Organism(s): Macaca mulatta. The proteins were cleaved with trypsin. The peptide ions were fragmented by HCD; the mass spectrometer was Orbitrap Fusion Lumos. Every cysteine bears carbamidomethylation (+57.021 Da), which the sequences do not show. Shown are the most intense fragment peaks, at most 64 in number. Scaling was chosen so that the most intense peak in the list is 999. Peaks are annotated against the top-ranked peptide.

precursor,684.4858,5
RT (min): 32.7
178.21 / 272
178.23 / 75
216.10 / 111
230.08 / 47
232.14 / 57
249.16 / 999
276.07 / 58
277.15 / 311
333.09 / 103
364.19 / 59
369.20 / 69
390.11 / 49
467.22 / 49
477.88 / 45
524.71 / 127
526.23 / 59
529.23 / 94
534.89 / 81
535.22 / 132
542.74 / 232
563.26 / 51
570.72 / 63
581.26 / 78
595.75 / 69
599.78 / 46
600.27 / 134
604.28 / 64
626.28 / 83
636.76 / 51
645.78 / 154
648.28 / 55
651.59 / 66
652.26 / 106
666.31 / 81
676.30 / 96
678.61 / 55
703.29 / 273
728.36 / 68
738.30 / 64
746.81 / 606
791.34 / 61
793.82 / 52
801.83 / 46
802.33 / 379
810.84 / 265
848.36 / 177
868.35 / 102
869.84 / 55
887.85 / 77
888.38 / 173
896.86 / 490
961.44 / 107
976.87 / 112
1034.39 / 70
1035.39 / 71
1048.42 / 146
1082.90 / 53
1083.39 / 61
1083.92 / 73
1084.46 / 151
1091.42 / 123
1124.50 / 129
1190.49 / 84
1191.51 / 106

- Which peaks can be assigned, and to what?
  216.10 [SQ internal]; 230.08 [ND internal]; 232.14 [y2]; 249.16 [a2]; 276.07 [CD internal]; 277.15 [b2]; 333.09 [CDG internal]; 364.19 [b3]; 369.20 [y3]; 390.11 [NDC internal]; 524.71 [y8++]; 529.23 [y4]; 581.26 [y9++]; 600.27 [y5]; 636.76 [y10-H2O++]; 645.78 [y10++]; 651.59 [y16+++]; 703.29 [y11++]; 728.36 [y6]; 738.30 [y12-NH3++]; 746.81 [y12++]; 801.83 [y13-H2O++]; 802.33 [y13-NH3++]; 810.84 [y13++]; 868.35 [y14++]; 887.85 [y15-H2O++]; 888.38 [y7]; 896.86 [y15++]; 976.87 [y16++]; 1034.39 [y17++]; 1048.42 [y8]; 1082.90 [y18-NH3++]; 1091.42 [y18++]; 1124.50 [b10]

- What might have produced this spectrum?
    YISQTKACDGINDCGDQSDELCCKACHGR | confident, 99%

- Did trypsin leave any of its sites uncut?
  2 in total, after K6 and K24.